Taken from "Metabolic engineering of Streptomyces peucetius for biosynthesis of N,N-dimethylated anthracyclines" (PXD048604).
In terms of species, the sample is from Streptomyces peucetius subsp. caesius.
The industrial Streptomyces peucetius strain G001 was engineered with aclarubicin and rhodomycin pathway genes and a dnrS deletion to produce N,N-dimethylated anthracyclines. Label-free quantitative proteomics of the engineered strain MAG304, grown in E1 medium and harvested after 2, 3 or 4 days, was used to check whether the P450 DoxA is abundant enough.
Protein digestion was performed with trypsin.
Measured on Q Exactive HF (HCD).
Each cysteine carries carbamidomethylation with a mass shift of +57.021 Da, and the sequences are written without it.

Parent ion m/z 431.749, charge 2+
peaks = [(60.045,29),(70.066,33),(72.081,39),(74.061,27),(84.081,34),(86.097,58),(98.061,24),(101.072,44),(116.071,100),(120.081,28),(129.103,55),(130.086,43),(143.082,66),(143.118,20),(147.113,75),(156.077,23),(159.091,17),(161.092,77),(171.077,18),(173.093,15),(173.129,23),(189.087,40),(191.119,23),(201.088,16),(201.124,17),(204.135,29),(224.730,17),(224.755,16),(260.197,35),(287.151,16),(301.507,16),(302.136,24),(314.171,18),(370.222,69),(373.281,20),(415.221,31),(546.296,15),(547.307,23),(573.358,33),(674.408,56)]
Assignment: STTAELLK
Confidence: 99%
PTMs: none
Molecular formula: C37H67N9O14
Calculated monoisotopic mass: 861.4807 Da
Bonds covered: 5 of 7
Organism: Streptomyces peucetius
Precursor neutral mass: 861.483 Da
Interpreted peaks: a1 = 60.045, T immonium = 74.061, K-NH3 immonium = 84.081, L/I immonium = 86.097, y1-H2O = 129.103, y1-NH3 = 130.086, y1 = 147.113, a2 = 161.092, b2-H2O = 171.077, b2 = 189.087, y2 = 260.197, internal-TAE = 302.136, internal-AEL = 314.171, y3 = 373.281, internal-TAEL = 415.221, y5 = 573.358, y6 = 674.408